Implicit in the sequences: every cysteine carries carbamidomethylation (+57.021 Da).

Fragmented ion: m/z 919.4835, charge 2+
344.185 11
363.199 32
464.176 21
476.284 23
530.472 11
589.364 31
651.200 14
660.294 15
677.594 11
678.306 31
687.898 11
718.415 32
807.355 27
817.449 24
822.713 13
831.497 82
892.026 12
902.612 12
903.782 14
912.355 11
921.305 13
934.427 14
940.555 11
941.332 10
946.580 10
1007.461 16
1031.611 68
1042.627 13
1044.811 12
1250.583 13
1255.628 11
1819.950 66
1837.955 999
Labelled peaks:
363.199,y3
464.176,b5
476.284,y4
589.364,y5
660.294,b6-H2O
678.306,b6
687.898,y11++
718.415,y6
807.355,b7
817.449,y14++
831.497,y7
1007.461,b9
1031.611,y9
1837.955,parent
Interpretation: GFGSDK(+86.04)ESILELITSR
Chance of being right: 90%
Lower-ranked matches: n/a
PTMs: hydroxyisobutyrylation on K6
Molecular formula: C80H132N20O29
Theoretical neutral mass: 1836.9469 Da
Error: +3.0 ppm
Explained intensity: 83%
Cleavages seen: 9 of 15
Residues the ladder does not order: G1-F2, G3-D5, S8-I9, T14-R16

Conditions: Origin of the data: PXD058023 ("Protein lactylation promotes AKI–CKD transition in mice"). This one is from Mus musculus. Conditions of this sample: material: kidney. Peptides were produced with trypsin as the protease. Instrument used: timsTOF Pro. Peaks come from MaxQuant's processed lists, in which most multiply charged fragments are given as 1+.